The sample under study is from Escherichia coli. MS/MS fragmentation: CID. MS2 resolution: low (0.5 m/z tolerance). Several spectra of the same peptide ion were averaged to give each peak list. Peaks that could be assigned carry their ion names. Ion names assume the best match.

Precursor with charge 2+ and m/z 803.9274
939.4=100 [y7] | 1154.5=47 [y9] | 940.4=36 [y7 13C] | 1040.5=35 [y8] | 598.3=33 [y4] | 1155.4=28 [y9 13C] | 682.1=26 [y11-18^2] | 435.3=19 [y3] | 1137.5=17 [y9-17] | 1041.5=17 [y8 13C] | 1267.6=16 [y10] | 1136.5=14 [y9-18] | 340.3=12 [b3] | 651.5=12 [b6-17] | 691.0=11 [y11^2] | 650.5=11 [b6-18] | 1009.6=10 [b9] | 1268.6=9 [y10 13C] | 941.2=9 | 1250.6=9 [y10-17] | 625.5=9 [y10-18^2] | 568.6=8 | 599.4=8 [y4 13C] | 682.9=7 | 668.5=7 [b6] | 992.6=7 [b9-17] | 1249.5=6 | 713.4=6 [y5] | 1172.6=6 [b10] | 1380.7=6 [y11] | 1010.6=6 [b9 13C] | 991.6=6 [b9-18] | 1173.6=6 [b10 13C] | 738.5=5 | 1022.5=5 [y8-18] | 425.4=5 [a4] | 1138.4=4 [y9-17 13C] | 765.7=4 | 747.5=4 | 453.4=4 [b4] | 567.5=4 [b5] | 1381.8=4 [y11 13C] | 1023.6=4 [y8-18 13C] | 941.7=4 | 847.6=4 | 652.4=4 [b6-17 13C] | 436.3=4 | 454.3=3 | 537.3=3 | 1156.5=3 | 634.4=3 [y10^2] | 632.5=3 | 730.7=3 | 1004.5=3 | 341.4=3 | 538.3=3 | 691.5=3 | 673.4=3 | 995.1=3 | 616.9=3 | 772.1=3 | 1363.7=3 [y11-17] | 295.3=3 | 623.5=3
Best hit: ILLLNTPEDYPYR, high
PTMs: none; Calculated monoisotopic mass: 1605.8403 Da; Backbone bonds with an ion: 8 of 12; Protein's organism: Escherichia coli; Residues whose order the peaks leave open: P7-E8, P11-R13